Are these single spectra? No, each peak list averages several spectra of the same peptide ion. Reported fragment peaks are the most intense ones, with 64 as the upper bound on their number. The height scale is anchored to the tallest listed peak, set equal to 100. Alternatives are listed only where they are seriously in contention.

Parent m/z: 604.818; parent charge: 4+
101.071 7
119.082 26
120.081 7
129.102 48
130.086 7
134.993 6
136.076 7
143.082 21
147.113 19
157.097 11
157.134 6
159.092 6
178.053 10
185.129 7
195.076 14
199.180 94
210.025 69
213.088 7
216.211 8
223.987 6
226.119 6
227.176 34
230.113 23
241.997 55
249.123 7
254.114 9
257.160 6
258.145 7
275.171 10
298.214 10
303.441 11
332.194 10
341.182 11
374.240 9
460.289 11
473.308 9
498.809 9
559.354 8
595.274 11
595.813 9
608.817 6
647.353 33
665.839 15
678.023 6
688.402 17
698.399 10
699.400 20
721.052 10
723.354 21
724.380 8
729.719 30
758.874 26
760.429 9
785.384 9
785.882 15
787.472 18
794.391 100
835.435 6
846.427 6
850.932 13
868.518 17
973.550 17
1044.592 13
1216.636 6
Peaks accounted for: 147.113 (y1 +K) | 275.171 (y2 +Q) | 374.240 (y3 +V) | 473.308 (y4 +V) | 647.353 (y5 +M[+43.0058]) | 729.719 (y19+++) | 230.113 (b2 +TQ) | 129.102 (y1-H2O) | 130.086 (y1-NH3) | 257.160 (y2-H2O) | 258.145 (y2-NH3) | 213.088 (b2-NH3) | 101.071 (imm Q)
What it could be:
#1 TQGVELEIRKDDGNTIM[+43.0058]VVQK, probability 0.90
Mods: carbamylation on M17
Formula: C101H174N30O36S
Intensity explained: 20%
Organism: Escherichia coli
Residues whose order the peaks leave open: T1-Q2, G3-I16

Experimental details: The sample material stems from Escherichia coli. Dissociation method: HCD.